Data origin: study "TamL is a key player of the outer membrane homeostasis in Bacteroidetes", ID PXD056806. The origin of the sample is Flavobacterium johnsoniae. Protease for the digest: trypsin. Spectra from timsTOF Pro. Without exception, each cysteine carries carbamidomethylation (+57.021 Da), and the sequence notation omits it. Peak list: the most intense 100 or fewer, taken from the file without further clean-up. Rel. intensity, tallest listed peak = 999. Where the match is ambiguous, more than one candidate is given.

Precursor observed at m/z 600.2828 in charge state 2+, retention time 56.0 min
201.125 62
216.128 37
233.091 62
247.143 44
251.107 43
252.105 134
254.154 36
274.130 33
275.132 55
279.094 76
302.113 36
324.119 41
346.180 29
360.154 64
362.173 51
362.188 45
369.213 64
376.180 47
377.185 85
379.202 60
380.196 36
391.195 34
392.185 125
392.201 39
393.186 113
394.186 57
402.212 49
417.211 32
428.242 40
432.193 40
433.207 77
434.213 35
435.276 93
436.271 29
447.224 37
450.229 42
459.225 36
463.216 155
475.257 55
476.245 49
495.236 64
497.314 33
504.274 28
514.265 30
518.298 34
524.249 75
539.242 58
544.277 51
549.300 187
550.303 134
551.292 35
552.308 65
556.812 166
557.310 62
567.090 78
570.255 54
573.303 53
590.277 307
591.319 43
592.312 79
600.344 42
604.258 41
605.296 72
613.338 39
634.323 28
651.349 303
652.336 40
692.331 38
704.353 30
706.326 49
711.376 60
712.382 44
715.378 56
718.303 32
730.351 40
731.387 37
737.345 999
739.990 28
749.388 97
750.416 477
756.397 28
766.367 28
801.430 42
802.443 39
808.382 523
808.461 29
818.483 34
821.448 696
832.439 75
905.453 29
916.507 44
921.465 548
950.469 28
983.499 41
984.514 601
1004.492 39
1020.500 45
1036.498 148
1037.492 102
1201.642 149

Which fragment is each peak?
y3 +NDK = 376.180, y4 +V = 475.257, y5 +D = 590.277, y6 +F = 737.345, y7 +A = 808.382, y8 +L = 921.465, y9 +D = 1036.498, b2 +YD = 279.094, b3 +L = 392.185, b4 +A = 463.216, a2 = 251.107, internal-FDV = 362.173, internal-AFDV = 433.207, internal-DLAF = 447.224, internal-AFDV isotope = 434.213

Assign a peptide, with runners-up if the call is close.
YDLAFDVNDK
P(correct): 0.99
Likely co-fragmented peptide: SKYAVTDLFR (2+, m/z 600.32): b5 = 549.300, y5 = 651.349, y6 = 750.416, y7 = 821.448, y8 = 984.514